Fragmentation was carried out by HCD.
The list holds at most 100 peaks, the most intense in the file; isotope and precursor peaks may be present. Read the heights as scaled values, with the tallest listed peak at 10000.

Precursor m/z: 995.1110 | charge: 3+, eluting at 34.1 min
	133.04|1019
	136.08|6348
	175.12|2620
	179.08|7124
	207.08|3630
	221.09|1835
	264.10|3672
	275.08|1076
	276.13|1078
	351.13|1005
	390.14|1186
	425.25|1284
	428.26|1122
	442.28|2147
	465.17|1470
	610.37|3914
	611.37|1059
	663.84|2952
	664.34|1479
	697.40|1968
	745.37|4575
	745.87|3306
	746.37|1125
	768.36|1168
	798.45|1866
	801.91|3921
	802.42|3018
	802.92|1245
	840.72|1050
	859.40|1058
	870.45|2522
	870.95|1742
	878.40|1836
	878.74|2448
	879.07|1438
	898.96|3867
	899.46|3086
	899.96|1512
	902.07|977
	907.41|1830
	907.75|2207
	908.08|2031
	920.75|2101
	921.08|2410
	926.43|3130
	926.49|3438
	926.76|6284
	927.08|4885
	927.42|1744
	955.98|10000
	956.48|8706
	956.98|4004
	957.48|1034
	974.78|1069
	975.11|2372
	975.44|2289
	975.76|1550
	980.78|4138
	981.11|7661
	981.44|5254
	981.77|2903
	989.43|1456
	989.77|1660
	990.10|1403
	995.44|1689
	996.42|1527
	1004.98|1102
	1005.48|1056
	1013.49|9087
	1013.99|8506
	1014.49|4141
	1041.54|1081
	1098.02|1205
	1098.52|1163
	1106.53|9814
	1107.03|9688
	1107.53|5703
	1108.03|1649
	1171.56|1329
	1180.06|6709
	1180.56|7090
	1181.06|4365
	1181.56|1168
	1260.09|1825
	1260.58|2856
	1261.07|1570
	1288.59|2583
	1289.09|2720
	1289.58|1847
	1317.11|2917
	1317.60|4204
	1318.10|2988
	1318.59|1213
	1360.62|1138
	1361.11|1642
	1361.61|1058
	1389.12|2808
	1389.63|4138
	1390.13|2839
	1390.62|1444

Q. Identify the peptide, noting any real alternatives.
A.
1. [Carbamyl]-YGSGGC[Carbamidomethyl]FWDNGHLYREDQTSPAPGLR 99%

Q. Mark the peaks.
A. y17++ (955.98), y19++ (1106.53), y19++ M+1 (1107.03), y18++ (1013.49), y17++ M+1 (956.48), y18++ M+1 (1013.99), a1+ (179.08), y20++ M+1 (1180.56), y20++ (1180.06), imm(Y) (136.08), y19++ M+2 (1107.53), y13++ (745.37), y20++ M+2 (1181.06), y23++ M+1 (1317.60), y18++ M+2 (1014.49), y25++ M+1 (1389.63), y17++ M+2 (956.98), y14++ (801.91), y6+ (610.37), y16++ (898.96), b2+ (264.10), b1+ (207.08), y13++ M+1 (745.87), y16++ M+1 (899.46), y14++ M+1 (802.42), y23++ M+2 (1318.10), y12++ (663.84), y23++ (1317.11), y21++ M+1 (1260.58), y25++ M+2 (1390.13), y25++ (1389.12), y22++ M+1 (1289.09), y1+ (175.12), y22++ (1288.59), y15++ (870.45), y23+++ M+1 (878.74), y24+++ M+1 (907.75), y4+ (442.28), y24+++ M+2 (908.08), y7+ (697.40), y8+ (798.45), y22++ M+2 (1289.58), y23+++ (878.40), y24+++ (907.41), y21++ (1260.09), y15++ M+1 (870.95), parent-NH3+++ M+1 (989.77), y19++ M+3 (1108.03), y24++ M+1 (1361.11), y21++ M+2 (1261.07), y16++ M+2 (899.96), y12++ M+1 (664.34), b5+ (465.17), parent-NH3+++ (989.43), y25++ M+3 (1390.62), y23+++ M+2 (879.07), parent-NH3+++ M+2 (990.10), y20-NH3++ (1171.56), y4-NH3+ (425.25), y14++ M+2 (802.92), y23++ M+3 (1318.59), y19-NH3++ (1098.02), b4-H2O+ (390.14), y20++ M+3 (1181.56), y19-NH3++ M+1 (1098.52), y24++ (1360.62), y13++ M+2 (746.37), y18-NH3++ (1004.98), int GGC[Carbamidomethyl] (275.08), y6+ M+1 (611.37), y24++ M+2 (1361.61), y18-NH3++ M+1 (1005.48), y17++ M+3 (957.48), imm(C(cam)) (133.04), b3+ (351.13)